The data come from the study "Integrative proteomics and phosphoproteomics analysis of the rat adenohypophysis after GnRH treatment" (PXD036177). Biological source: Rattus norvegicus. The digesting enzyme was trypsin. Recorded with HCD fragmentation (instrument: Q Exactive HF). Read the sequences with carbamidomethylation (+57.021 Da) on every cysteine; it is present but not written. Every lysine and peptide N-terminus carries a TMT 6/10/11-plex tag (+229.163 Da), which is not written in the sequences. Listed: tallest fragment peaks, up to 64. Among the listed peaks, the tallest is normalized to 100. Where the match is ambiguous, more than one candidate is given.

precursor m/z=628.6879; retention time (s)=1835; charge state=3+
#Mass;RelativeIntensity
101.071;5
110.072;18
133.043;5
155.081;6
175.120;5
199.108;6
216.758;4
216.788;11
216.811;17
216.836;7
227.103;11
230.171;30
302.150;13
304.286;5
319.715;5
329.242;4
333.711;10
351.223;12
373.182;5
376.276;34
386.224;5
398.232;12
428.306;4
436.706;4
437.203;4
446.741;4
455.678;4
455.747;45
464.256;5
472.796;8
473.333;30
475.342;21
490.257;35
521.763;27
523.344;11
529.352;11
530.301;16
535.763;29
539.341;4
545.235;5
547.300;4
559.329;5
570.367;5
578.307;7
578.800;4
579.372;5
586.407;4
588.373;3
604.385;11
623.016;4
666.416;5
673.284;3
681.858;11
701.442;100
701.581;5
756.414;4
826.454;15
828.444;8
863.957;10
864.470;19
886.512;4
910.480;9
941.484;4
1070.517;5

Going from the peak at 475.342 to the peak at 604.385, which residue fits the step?
The observed gap, 129.043, agrees with the residue mass of glutamate (E), 129.043.

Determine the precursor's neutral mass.
Subtract 1.00728 from the m/z and multiply the result by 3: 1883.042 Da.

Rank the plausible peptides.
VVTHEDCIPEVK 0.90

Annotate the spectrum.
701.44 y4, 455.75 b6 2+, 376.28 y1, 230.17 tag ion, 535.76 b7 2+, 475.34 y2, 110.07 immonium H, 398.23 b5 2+, 351.22 y4 2+, 604.39 y3, 529.35 b3, 227.10 internal-PE, 333.71 b4 2+, 910.48 b6, 199.11 internal-PE-CO, 133.04 immonium C(cam), 1070.52 b7, 666.42 b4, 428.31 b2, 623.02 precursor-NH3 3+, 329.24 b1, 446.74 b6-H2O 2+